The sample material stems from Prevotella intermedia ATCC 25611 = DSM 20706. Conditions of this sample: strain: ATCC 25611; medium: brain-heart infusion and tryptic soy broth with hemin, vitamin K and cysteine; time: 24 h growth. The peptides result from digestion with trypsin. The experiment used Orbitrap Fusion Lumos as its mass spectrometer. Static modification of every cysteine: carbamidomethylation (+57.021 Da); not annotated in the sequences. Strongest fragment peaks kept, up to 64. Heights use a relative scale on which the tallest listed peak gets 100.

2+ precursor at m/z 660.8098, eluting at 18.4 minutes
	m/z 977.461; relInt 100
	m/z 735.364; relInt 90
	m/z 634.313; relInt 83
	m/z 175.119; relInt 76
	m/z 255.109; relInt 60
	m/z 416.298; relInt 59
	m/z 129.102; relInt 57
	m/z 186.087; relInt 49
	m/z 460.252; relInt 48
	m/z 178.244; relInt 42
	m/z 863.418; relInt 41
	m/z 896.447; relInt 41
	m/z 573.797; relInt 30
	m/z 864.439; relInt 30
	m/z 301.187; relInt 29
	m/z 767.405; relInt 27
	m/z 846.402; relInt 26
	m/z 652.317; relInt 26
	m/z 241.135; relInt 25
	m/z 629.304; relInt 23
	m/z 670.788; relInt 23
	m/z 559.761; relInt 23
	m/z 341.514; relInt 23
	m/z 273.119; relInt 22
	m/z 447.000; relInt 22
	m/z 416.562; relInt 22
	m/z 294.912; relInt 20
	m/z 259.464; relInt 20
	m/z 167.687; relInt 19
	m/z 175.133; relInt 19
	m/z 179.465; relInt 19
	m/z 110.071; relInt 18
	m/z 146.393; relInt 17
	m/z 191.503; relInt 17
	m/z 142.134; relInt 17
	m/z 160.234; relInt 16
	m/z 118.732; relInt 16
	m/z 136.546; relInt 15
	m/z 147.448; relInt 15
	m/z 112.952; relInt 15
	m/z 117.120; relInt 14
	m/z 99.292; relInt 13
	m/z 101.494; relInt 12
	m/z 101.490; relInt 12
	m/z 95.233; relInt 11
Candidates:
1) ANSANQTSSGLDR | 99%
Mods: none; Elemental formula: C50H85N19O23; Calculated mass: 1319.6066 Da; Error: -1.2 ppm; Explained intensity: 44%; Cleavages seen: 8 of 12; Order not shown by the fragments: A1-N2, G10-D12
Peak annotations: 175.119: y1 | 186.087: b2 | 255.109: b3-H2O | 273.119: b3 | 460.252: y4 | 559.761: y11-NH3++ | 634.313: y6 | 735.364: y7 | 846.402: y8-NH3 | 863.418: y8 | 977.461: y9